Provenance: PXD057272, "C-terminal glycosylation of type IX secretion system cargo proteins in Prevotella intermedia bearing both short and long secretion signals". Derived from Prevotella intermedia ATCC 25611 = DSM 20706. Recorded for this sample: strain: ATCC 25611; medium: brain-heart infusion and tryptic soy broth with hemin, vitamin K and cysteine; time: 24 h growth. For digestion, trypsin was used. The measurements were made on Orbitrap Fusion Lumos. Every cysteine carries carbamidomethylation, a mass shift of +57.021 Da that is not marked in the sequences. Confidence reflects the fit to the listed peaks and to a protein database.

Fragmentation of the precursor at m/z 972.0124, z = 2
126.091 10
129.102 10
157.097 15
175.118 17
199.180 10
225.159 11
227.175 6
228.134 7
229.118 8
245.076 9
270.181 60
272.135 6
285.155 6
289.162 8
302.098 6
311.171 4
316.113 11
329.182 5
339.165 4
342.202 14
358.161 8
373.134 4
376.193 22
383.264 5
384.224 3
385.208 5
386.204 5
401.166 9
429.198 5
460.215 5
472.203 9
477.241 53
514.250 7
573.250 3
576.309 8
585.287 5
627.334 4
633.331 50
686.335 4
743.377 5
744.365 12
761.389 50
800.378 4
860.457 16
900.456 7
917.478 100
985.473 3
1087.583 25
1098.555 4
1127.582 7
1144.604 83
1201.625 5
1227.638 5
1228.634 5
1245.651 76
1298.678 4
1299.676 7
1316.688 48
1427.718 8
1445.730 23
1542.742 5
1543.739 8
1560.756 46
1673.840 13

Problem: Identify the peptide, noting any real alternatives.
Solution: GVIIDEATGK[Acetyl]GVQGVTSNR (probable, 90%)

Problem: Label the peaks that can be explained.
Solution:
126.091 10 imm. K(ac)-NH3
129.102 10 a(2)
157.097 15 b(2)
175.118 17 y(1)
199.180 10 int. II-CO
225.159 11 unassigned
227.175 6 int. II
228.134 7 int. GK[Acetyl]
229.118 8 int. ID
245.076 9 int. DE
270.181 60 b(3)
272.135 6 y(2)-NH3
285.155 6 int. GK[Acetyl]G
289.162 8 y(2)
302.098 6 unassigned
311.171 4 int. TGK[Acetyl]-H2O
316.113 11 int. DEA
329.182 5 int. TGK[Acetyl]
339.165 4 unassigned
342.202 14 int. IID
358.161 8 int. IDE
373.134 4 unassigned
376.193 22 y(3)
383.264 5 b(4)
384.224 3 int. GK[Acetyl]GV
385.208 5 unassigned
386.204 5 int. TGK[Acetyl]G
401.166 9 unassigned
429.198 5 int. IDEA
460.215 5 y(4)-NH3
472.203 9 unassigned
477.241 53 y(4)
514.250 7 unassigned
573.250 3 unassigned
576.309 8 y(5)
585.287 5 unassigned
627.334 4 b(6)
633.331 50 y(6)
686.335 4 unassigned
743.377 5 y(7)-H2O
744.365 12 y(7)-NH3
761.389 50 y(7)
800.378 4 unassigned
860.457 16 y(8)
900.456 7 y(9)-NH3
917.478 100 y(9)
985.473 3 unassigned
1087.583 25 y(10)
1098.555 4 unassigned
1127.582 7 y(11)-NH3
1144.604 83 y(11)
1201.625 5 unassigned
1227.638 5 y(12)-H2O
1228.634 5 y(12)-NH3
1245.651 76 y(12)
1298.678 4 y(13)-H2O
1299.676 7 unassigned
1316.688 48 y(13)
1427.718 8 y(14)-H2O
1445.730 23 y(14)
1542.742 5 y(15)-H2O
1543.739 8 y(15)-NH3
1560.756 46 y(15)
1673.840 13 y(16)